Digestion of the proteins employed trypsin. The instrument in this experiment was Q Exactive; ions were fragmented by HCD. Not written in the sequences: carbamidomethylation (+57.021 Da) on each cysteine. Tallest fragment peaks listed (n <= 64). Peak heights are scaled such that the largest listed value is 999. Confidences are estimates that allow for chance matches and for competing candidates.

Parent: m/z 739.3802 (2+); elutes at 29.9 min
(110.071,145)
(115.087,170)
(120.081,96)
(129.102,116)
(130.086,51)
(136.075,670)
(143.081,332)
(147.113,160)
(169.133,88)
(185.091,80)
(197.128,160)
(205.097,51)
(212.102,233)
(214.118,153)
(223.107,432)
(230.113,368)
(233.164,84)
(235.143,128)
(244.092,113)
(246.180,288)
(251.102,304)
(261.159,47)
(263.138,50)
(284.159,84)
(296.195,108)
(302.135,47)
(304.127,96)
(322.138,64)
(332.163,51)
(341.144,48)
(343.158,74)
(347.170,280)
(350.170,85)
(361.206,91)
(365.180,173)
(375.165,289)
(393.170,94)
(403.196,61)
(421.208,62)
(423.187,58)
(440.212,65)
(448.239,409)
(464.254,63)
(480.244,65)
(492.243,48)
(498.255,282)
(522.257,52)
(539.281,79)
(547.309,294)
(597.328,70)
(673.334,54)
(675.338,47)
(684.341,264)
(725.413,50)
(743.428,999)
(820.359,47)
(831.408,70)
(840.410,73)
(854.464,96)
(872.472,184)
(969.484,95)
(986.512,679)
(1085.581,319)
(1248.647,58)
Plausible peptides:
  AASYVNEPVVSDVK | confident, 99%
Modified residues: none | Calculated mass: 1476.7460 Da | Mass error: -0.1 ppm | Bonds covered: 11 of 13 | Neutral mass: 1476.746 Da
What each peak is: 115.087 a2; 129.102 y1-H2O; 130.086 y1-NH3; 136.075 immonium Y; 143.081 b2; 147.113 y1; 169.133 internal PV-CO; 197.128 internal PV; 212.102 b3-H2O; 214.118 internal VN; 223.107 internal SY-CO; 230.113 b3; 235.143 internal YV-CO; 244.092 internal NE; 246.180 y2; 251.102 internal SY; 263.138 internal YV; 296.195 internal PVV; 302.135 internal VSD; 304.127 internal ASY-H2O; 322.138 internal ASY; 332.163 internal SYV-H2O; 341.144 internal NEP; 343.158 internal VNE; 350.170 internal SYV; 361.206 y3; 375.165 b4-H2O; 421.208 internal ASYV; 440.212 internal VNEP; 448.239 y4; 492.243 b5; 498.255 internal PVVSD; 547.309 y5; 725.413 y7-H2O; 743.428 y7; 854.464 y8-H2O; 872.472 y8; 969.484 y9-NH3; 986.512 y9; 1085.581 y10; 1248.647 y11